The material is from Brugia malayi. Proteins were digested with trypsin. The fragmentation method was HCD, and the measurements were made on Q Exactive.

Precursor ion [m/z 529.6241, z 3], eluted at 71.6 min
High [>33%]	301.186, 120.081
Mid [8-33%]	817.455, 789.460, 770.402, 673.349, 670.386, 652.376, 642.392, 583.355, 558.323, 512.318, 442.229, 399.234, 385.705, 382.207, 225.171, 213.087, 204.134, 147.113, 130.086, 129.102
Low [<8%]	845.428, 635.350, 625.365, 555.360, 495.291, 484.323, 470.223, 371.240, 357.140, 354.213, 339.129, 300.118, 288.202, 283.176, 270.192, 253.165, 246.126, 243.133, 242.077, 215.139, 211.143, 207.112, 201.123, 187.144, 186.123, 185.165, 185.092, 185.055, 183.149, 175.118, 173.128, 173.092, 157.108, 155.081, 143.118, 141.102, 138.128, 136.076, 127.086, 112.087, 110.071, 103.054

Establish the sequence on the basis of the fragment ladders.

Precursor m/z 529.6241 at 3+ works out to 1585.850 Da neutral mass.

y ladder from the C-terminus, baseline water + proton = 19.018:
y1 147.113: +128.095 = K
y2 204.134: +57.021 = G
y3 301.186: +97.052 = P
y? 558.323: +257.137 = maybe E + K, or R + T; order not shown
y? 673.349: +115.026 = D
y? 770.402: +97.053 = P
From the last y ion to the intact peptide (MH+): 816.46 = an unresolved gap

b ladder (N-terminus first), start = proton (1.007):
b2 270.192: +269.185 = maybe L/I + R; order not shown
b3 399.234: +129.042 = E
b4 512.318: +113.084 = L/I
b5 583.355: +71.037 = A
b6 670.386: +87.031 = S
b7 817.455: +147.069 = F

Sequence with mass gaps: (269.185 Da)ELASFPD(257.137 Da)PGK. L = Leu or Ile.

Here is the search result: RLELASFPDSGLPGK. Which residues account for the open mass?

The gap of 269.185 is RL, calculated 269.185.
The gap of 257.137 is SGL, calculated 257.138.
The whole peptide comes to 1585.846 Da, against 1585.850 measured.

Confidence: confident
Annotated peaks:
- 112.087: imm R-NH3
- 120.081: imm F
- 127.086: b2-NH3^2
- 129.102: y1-H2O
- 130.086: y1-NH3
- 147.113: y1
- 155.081: int(PG)
- 183.149: int(LP-CO)
- 185.092: int(PD-CO)
- 186.123: y2-H2O
- 204.134: y2
- 211.143: int(LP)
- 213.087: int(PD)
- 215.139: int(LE-CO)
- 243.133: int(LE)
- 253.165: b2-NH3
- 270.192: b2
- 283.176: b5-H2O^2
- 300.118: int(PDS)
- 301.186: y3
- 357.140: int(PDSG)
- 371.240: a3
- 382.207: b3-NH3
- 385.705: y8^2
- 399.234: b3
- 470.223: int(PDSGL)
- 484.323: a4
- 495.291: b4-NH3
- 512.318: b4
- 555.360: a5
- 558.323: y6
- 583.355: b5
- 642.392: a6
- 652.376: b6-H2O
- 670.386: b6
- 673.349: y7
- 770.402: y8
- 789.460: a7
- 817.455: b7